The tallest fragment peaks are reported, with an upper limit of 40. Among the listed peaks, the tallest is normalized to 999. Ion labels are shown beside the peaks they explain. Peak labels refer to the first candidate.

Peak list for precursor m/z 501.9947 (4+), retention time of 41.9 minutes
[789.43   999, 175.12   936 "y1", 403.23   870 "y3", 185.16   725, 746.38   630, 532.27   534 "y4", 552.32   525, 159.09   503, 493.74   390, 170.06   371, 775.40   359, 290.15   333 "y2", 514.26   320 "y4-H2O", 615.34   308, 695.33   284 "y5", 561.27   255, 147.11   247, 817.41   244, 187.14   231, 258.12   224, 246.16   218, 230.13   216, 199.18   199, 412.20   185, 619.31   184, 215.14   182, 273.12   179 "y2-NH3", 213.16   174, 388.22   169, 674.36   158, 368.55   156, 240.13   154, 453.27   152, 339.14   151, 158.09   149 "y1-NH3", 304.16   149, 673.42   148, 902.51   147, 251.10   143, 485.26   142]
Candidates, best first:
#1 LKNEEFKEYEYEIDR 0.90
Modifications: none | Molecular formula: C90H133N21O31 | Theoretical neutral mass: 2003.9476 Da | Mass error: +1.0 ppm | Observed mass: 2003.950 Da

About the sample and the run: The sample was sourced from Maribacter sp. MAR_2009_72. Experimental condition: strain: MAR_2009_72 (DSM 29384); material: cells; medium: HaHa_100V with 0.3 g/L casamino acids; treatment: galactose; dose: 2 g/L; time: harvest at OD600 0.25. Protease used: trypsin. Fragmentation was carried out by HCD, with Q Exactive HF as the instrument.